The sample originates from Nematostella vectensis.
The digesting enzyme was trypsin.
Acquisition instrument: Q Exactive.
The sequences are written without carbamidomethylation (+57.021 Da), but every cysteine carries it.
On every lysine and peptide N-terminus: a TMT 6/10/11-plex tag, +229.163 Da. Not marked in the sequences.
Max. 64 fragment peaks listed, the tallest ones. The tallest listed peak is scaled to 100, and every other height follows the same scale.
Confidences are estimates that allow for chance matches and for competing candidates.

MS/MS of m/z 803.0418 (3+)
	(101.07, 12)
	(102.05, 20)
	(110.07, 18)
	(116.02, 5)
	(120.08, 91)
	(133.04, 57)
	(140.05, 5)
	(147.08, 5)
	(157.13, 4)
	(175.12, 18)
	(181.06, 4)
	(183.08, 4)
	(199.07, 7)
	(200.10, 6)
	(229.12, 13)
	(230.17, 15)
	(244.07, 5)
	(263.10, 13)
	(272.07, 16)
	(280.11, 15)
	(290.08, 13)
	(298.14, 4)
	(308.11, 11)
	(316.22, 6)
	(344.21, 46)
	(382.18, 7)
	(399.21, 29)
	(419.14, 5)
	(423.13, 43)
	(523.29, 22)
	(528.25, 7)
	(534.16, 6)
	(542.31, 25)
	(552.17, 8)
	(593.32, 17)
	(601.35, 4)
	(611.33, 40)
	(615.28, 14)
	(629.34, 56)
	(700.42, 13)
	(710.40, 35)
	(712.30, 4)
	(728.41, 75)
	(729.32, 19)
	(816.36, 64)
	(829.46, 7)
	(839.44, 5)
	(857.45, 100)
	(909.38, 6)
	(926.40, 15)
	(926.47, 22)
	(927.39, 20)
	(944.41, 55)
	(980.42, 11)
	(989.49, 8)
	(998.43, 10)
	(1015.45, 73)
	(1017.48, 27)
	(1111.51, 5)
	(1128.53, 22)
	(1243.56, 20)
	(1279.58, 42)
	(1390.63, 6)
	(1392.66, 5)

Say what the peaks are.
175.12 y1 +R, 399.21 y3 +HS, 528.25 y4 +E, 615.28 y5 +S, 729.32 y6 +N, 816.36 y7 +S, 944.41 y8 +Q, 1015.45 y9 +A, 1128.53 y10 +L, 1243.56 y11 +D, 1390.63 y12 +F, 344.21 b1 +N, 542.31 b3 +PT, 629.34 b4 +S, 728.41 b5 +V, 857.45 b6 +E, 1017.48 b7 +C, 1279.58 b9 +FD, 1392.66 b10 +L, 382.18 y3-NH3, 712.30 y6-NH3, 926.40 y8-H2O, 927.39 y8-NH3, 998.43 y9-NH3, 1111.51 y10-NH3, 611.33 b4-H2O, 710.40 b5-H2O, 839.44 b6-H2O, 316.22 a1, 601.35 a4, 700.42 a5, 829.46 a6, 989.49 a7, 200.10 int(AQ), 229.12 int(VE), 263.10 int(FD), 272.07 int(EC-H2O), 280.11 int(CF-CO), 290.08 int(EC), 308.11 int(CF), 423.13 int(CFD), 552.17 int(ECFD), 101.07 immonium Q, 102.05 immonium E, 110.07 immonium H, 120.08 immonium F, 133.04 immonium C(cam), 230.17 cleaved tag

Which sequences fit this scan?
NPTSVECFDLAQSNSEHSR
How sure: 0.99

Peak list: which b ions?
b1, b3, b4, b5, b6, b7, b9 and b10.

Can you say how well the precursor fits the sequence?
Calculation gives m/z 803.0430, hence an error of -1.5 ppm.

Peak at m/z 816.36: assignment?
The peak at m/z 816.36 comes from y7, that is, the last 7 residues (SNSEHSR), charge 1+.

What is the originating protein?
Phosphoribosylformylglycinamidine synthase (NEMVEDRAFT_v1g79992, A7RFF5), residues 230 to 248.